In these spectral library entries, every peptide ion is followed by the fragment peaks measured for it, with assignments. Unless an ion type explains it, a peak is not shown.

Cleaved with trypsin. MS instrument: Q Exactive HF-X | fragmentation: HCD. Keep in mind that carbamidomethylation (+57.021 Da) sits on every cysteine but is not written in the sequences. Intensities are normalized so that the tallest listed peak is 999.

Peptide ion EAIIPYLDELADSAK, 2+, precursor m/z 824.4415
m/z 129.104 | int 26 | annotation y1-H2O
m/z 147.115 | int 40 | annotation y1
m/z 173.094 | int 45 | annotation a2
m/z 183.079 | int 55 | annotation b2-H2O
m/z 201.090 | int 577 | annotation b2
m/z 215.143 | int 27 | annotation internal EL-CO
m/z 233.132 | int 66 | annotation internal PY-CO
m/z 243.137 | int 47 | annotation internal EL
m/z 261.127 | int 72 | annotation internal PY
m/z 286.180 | int 52 | annotation a3
m/z 296.165 | int 134 | annotation b3-H2O
m/z 305.186 | int 31 | annotation y3
m/z 314.175 | int 842 | annotation b3
m/z 374.213 | int 25 | annotation internal IPY
m/z 399.266 | int 62 | annotation a4
m/z 427.261 | int 62 | annotation b4
m/z 489.244 | int 41 | annotation internal PYLD
m/z 491.252 | int 47 | annotation y5
m/z 604.339 | int 47 | annotation y6
m/z 611.316 | int 218 | annotation y11++
m/z 618.290 | int 26 | annotation internal PYLDE
m/z 667.853 | int 63 | annotation y12++
m/z 733.384 | int 51 | annotation y7
m/z 848.406 | int 77 | annotation y8
m/z 961.505 | int 161 | annotation y9
m/z 1124.567 | int 70 | annotation y10
m/z 1203.616 | int 28 | annotation y11-H2O
m/z 1221.616 | int 999 | annotation y11
m/z 1334.700 | int 69 | annotation y12
Conf.: 99%

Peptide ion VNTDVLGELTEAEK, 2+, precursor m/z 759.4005
m/z 129.104 | int 125 | annotation y1-H2O
m/z 130.088 | int 70 | annotation y1-NH3
m/z 147.115 | int 191 | annotation y1
m/z 185.168 | int 68 | annotation internal VL-CO
m/z 186.126 | int 88 | annotation a2
m/z 197.095 | int 172 | annotation b2-NH3
m/z 213.163 | int 69 | annotation internal VL
m/z 214.122 | int 558 | annotation b2
m/z 216.101 | int 179 | annotation internal NT
m/z 217.085 | int 70 | annotation internal TD
m/z 315.171 | int 139 | annotation b3
m/z 316.154 | int 154 | annotation internal TDV
m/z 328.191 | int 87 | annotation internal DVL
m/z 331.129 | int 163 | annotation internal NTD
m/z 347.198 | int 145 | annotation y3
m/z 412.190 | int 129 | annotation b4-H2O
m/z 413.173 | int 176 | annotation b4-NH3
m/z 430.199 | int 453 | annotation b4
m/z 476.243 | int 122 | annotation y4
m/z 511.259 | int 81 | annotation b5-H2O
m/z 512.248 | int 81 | annotation b5-NH3
m/z 529.268 | int 114 | annotation b5
m/z 577.291 | int 163 | annotation y5
m/z 690.377 | int 184 | annotation y6
m/z 750.396 | int 111 | annotation p-H2O++
m/z 819.422 | int 120 | annotation y7
m/z 876.443 | int 999 | annotation y8
m/z 989.529 | int 841 | annotation y9
m/z 1088.599 | int 214 | annotation y10
m/z 1203.625 | int 196 | annotation y11
m/z 1304.679 | int 245 | annotation y12
Conf.: 99%

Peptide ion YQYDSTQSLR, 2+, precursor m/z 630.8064
m/z 136.078 | int 999 | annotation Imm-Y
m/z 158.095 | int 39 | annotation y1-NH3
m/z 175.121 | int 142 | annotation y1
m/z 264.139 | int 39 | annotation a2
m/z 275.106 | int 160 | annotation b2-NH3
m/z 288.206 | int 109 | annotation y2
m/z 292.133 | int 416 | annotation b2
m/z 375.241 | int 55 | annotation y3
m/z 503.300 | int 36 | annotation y4
m/z 540.270 | int 106 | annotation y9-H2O++
m/z 604.351 | int 50 | annotation y5
m/z 691.382 | int 231 | annotation y6
m/z 806.412 | int 255 | annotation y7
m/z 969.477 | int 912 | annotation y8
m/z 1080.506 | int 108 | annotation y9-NH3
Conf.: 99%